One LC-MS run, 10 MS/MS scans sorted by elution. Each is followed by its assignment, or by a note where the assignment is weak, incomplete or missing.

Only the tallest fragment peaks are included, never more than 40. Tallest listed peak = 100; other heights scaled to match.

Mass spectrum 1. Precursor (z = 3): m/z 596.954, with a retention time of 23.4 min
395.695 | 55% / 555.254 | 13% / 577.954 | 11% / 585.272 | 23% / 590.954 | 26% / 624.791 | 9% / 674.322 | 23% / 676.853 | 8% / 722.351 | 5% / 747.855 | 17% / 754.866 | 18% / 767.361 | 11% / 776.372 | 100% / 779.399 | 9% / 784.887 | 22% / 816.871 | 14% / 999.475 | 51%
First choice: GYGFVRFGDENERSR - 0.60
Identified fragments:
| m/z | ion |
|---|---|
| 395.695 | y6(2+) |
| 555.254 | y9(2+) |
| 590.954 | p-H2O(3+) |
| 624.791 | y10-NH3(2+) |
| 674.322 | y11-NH3(2+) |
| 747.855 | y12-NH3(2+) |
| 776.372 | y13-NH3(2+) |
| 784.887 | y13(2+) |
| 999.475 | b9 |

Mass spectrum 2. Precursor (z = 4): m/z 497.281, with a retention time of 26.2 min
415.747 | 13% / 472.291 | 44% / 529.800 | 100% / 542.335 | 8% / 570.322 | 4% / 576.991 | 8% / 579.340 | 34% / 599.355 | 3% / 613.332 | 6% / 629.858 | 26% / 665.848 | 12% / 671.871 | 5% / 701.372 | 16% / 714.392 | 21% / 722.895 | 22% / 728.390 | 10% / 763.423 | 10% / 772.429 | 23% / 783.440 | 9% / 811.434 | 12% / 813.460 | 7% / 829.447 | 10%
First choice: unknown

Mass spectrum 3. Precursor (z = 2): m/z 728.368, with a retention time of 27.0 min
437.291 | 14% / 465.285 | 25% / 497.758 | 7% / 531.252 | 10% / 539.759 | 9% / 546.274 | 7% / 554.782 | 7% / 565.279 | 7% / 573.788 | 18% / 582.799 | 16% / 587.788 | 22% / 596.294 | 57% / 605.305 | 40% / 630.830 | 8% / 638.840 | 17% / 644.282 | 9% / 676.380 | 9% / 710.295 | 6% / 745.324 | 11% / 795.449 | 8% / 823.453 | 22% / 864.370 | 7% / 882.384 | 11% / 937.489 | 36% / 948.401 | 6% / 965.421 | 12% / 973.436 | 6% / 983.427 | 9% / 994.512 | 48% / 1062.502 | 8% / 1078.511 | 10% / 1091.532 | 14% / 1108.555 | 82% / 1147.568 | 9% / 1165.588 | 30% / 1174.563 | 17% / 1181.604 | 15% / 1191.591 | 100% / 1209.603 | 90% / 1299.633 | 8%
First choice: unknown

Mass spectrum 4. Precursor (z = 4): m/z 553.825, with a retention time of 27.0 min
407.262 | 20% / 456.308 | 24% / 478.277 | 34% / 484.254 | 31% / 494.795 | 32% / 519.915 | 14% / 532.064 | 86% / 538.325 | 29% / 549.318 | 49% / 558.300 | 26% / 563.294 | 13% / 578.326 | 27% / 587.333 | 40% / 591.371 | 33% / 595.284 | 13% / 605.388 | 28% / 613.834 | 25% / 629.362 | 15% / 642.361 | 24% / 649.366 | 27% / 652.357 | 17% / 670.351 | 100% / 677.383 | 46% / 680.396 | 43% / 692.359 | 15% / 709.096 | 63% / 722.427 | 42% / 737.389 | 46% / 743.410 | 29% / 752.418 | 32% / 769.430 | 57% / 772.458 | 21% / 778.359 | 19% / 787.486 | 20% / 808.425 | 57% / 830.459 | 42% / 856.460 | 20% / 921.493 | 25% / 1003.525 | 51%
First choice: SPSRIEVSFKEGTLKPPVIK - 0.90
Calculated mass: 2211.2627 Da
Order not shown by the fragments: P2-E6, K10-K15, P16-K20
Identified fragments:
| m/z | ion |
|---|---|
| 549.318 | p-H2O(4+) |
| 605.388 | y11(2+) |
| 642.361 | a6 |
| 652.357 | b6-H2O |
| 670.351 | b6 |
| 709.096 | y19(3+) |
| 722.427 | y13(2+) |
| 769.430 | b7 |
| 830.459 | b15(2+) |
| 856.460 | b8 |
| 1003.525 | b9 |

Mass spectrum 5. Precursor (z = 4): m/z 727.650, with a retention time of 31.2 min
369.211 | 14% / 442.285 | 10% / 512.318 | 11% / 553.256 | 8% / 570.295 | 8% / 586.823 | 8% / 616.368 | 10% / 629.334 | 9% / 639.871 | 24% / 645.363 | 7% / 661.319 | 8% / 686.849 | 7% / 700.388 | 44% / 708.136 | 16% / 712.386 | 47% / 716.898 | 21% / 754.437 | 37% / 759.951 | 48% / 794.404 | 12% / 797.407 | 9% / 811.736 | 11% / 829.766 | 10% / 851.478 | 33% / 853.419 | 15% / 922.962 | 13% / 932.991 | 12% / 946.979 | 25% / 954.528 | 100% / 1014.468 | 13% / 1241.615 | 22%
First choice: no reliable match

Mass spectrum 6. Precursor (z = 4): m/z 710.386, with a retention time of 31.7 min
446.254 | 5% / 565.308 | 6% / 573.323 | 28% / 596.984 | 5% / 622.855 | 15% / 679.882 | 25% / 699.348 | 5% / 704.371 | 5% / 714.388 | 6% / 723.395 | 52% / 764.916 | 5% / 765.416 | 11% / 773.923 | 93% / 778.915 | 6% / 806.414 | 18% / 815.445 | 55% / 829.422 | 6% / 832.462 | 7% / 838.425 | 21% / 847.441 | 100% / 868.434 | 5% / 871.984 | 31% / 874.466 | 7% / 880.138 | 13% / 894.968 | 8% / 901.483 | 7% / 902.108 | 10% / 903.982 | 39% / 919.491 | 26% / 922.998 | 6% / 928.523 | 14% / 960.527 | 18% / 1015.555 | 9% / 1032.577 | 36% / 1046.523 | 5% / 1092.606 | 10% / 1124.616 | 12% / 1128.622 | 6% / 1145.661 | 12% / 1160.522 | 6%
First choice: TVDFKNTLLIM(+15.99)TSNVGSSVIEKGGRR - 0.90
Calculated mass: 2837.5069 Da
Order not shown by the fragments: T1-V2, D3-K5, N6-T7, G16-R26
Identified fragments:
| m/z | ion |
|---|---|
| 573.323 | b10(2+) |
| 622.855 | y12(2+) |
| 679.882 | y13(2+) |
| 714.388 | y14-H2O(2+) |
| 723.395 | y14(2+) |
| 764.916 | y15-H2O(2+) |
| 765.416 | y15-NH3(2+) |
| 773.923 | y15(2+) |
| 806.414 | b7 |
| 847.441 | b15(2+) |
| 871.984 | y17-CH4SO(2+) |
| 880.138 | y24(3+) |
| 894.968 | y17-H2O(2+) |
| 901.483 | b8-H2O |
| 903.982 | y17(2+) |
| 919.491 | b8 |
| 928.523 | y18-CH4SO(2+) |
| 960.527 | y18(2+) |
| 1015.555 | b9-NH3 |
| 1032.577 | b9 |
| 1092.606 | y21-CH4SO(2+) |
| 1124.616 | y21(2+) |
| 1128.622 | b10-NH3 |
| 1145.661 | b10 |

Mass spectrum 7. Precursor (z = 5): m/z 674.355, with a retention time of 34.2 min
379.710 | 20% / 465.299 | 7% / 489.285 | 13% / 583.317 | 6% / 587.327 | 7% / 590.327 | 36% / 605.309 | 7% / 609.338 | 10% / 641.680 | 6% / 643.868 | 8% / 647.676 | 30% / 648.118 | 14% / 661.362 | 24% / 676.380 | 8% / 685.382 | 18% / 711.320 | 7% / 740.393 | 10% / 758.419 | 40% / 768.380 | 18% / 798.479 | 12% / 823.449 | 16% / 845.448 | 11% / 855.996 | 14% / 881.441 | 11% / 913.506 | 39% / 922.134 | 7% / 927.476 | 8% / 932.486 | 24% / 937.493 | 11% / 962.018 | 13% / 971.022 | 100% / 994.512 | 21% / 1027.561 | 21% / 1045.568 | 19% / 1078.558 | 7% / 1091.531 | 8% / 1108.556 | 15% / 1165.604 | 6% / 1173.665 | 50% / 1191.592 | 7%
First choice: IITHPNFNGNTLDNDIM(+15.99)LIK(+42.01)LSSPATLNSR - 0.90
Calculated mass: 3366.7242 Da
Order not shown by the fragments: I1-N6, L12-K20, L27-R30
Identified fragments:
| m/z | ion |
|---|---|
| 379.710 | y7(2+) |
| 489.285 | y4 |
| 590.327 | y5 |
| 605.309 | b11(2+) |
| 661.362 | y6 |
| 676.380 | b6 |
| 758.419 | y7 |
| 823.449 | b7 |
| 845.448 | y8 |
| 881.441 | b16-H2O(2+) |
| 932.486 | y9 |
| 937.493 | b8 |
| 994.512 | b9 |
| 1027.561 | y10-H2O |
| 1045.568 | y10 |
| 1091.531 | b10-NH3 |
| 1108.556 | b10 |
| 1191.592 | b11-H2O |

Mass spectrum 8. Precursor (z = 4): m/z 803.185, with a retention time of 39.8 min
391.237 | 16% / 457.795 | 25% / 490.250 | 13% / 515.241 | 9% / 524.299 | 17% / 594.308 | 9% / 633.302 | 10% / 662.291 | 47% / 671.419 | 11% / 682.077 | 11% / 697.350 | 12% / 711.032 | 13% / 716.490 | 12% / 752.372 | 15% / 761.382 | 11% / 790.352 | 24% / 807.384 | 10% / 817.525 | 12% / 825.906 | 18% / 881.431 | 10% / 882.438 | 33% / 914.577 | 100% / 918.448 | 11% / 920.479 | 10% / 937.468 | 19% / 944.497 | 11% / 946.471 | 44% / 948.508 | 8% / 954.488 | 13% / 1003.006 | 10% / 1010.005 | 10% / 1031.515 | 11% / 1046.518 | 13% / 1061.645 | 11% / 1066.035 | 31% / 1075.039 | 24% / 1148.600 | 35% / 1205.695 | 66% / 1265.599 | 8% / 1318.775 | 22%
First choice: FRADGDQKEFAKQELQLGSFPTILVFPK - 0.99
Calculated mass: 3208.6921 Da
Order not shown by the fragments: F1-D4, G5-D6, E9-A11, T22-V25, F26-K28
Identified fragments:
| m/z | ion |
|---|---|
| 391.237 | y3 |
| 457.795 | y8(2+) |
| 490.250 | b4 |
| 515.241 | b9-H2O(2+) |
| 633.302 | b11(2+) |
| 662.291 | b6 |
| 671.419 | internal-PTILVF |
| 697.350 | b12(2+) |
| 752.372 | b13-H2O(2+) |
| 761.382 | b13(2+) |
| 790.352 | b7 |
| 817.525 | y7 |
| 825.906 | b14(2+) |
| 882.438 | b15(2+) |
| 914.577 | y8 |
| 918.448 | b8 |
| 937.468 | b16-H2O(2+) |
| 946.471 | b16(2+) |
| 1003.006 | b17(2+) |
| 1031.515 | b18(2+) |
| 1061.645 | y9 |
| 1066.035 | b19-H2O(2+) |
| 1075.039 | b19(2+) |
| 1205.695 | y11 |
| 1265.599 | b11 |
| 1318.775 | y12 |

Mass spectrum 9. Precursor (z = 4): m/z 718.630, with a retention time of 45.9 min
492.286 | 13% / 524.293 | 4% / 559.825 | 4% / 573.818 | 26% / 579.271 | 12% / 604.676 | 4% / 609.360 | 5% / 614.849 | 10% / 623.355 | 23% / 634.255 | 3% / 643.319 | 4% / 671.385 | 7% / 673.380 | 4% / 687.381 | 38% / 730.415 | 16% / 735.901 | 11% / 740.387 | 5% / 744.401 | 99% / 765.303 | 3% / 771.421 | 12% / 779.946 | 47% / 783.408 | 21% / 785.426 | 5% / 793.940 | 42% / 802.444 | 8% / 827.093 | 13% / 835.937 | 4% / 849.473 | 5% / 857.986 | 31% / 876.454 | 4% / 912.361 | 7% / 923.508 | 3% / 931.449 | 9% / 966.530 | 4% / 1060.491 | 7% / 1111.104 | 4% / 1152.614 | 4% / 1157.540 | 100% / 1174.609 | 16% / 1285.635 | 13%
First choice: SRRDILLEYVQNVKPEFMEMFVK - 0.99
Calculated mass: 2870.4823 Da
Order not shown by the fragments: S1-E8, F17-M18, F21-K23
Identified fragments:
| m/z | ion |
|---|---|
| 492.286 | b8(2+) |
| 524.293 | y4 |
| 573.818 | b9(2+) |
| 579.271 | y9(2+) |
| 604.676 | b15(3+) |
| 614.849 | b10-NH3(2+) |
| 623.355 | b10(2+) |
| 634.255 | internal-PEFME |
| 643.319 | y10(2+) |
| 687.381 | b11(2+) |
| 735.901 | b12-NH3(2+) |
| 740.387 | b18(3+) |
| 744.401 | b12(2+) |
| 783.408 | b19(3+) |
| 785.426 | b13-NH3(2+) |
| 793.940 | b13(2+) |
| 827.093 | b20(3+) |
| 849.473 | b14-NH3(2+) |
| 857.986 | b14(2+) |
| 931.449 | y7 |
| 966.530 | b8-NH3 |
| 1060.491 | y8 |
| 1157.540 | y9 |
| 1174.609 | b19(2+) |
| 1285.635 | y10 |

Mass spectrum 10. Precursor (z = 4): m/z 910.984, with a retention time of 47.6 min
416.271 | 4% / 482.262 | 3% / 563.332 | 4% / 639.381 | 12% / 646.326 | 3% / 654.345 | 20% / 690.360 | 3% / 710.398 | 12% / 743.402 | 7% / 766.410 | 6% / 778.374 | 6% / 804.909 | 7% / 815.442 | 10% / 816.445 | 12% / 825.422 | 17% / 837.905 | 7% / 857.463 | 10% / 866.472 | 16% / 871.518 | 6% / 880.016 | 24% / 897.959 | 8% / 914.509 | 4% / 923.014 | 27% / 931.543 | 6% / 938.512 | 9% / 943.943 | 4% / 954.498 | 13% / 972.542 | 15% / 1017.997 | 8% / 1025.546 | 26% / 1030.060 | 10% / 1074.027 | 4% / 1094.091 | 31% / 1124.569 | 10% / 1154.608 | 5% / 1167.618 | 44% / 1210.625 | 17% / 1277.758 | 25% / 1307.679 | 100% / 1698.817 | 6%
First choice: GIFRTDKIKDEDIVTLVDQFPGQSIDFFGALR - 0.90
Calculated mass: 3639.8937 Da
Order not shown by the fragments: G1-D6, K7-I8, K9-I13, V14-T15, G22-Q23, F28-R32
Identified fragments:
| m/z | ion |
|---|---|
| 563.332 | y5 |
| 654.345 | y12(2+) |
| 690.360 | b6 |
| 710.398 | y6 |
| 766.410 | b13(2+) |
| 825.422 | y7 |
| 857.463 | b15-H2O(2+) |
| 866.472 | b15(2+) |
| 914.509 | b8-NH3 |
| 923.014 | b16(2+) |
| 931.543 | b8 |
| 938.512 | y8 |
| 972.542 | b17(2+) |
| 1025.546 | y9 |
| 1030.060 | b18(2+) |
| 1094.091 | b19(2+) |
| 1167.618 | b20(2+) |
| 1210.625 | y11 |
| 1307.679 | y12 |

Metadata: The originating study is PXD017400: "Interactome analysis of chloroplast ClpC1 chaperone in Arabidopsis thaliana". The sample under study is from Arabidopsis thaliana. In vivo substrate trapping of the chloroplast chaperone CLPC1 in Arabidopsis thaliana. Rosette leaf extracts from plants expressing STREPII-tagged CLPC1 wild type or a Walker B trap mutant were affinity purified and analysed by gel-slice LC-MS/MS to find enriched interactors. Conditions of this sample: material: rosette leaf, StrepTactin affinity eluate. Proteins were subjected to digestion with trypsin. Which instrument? Q Exactive.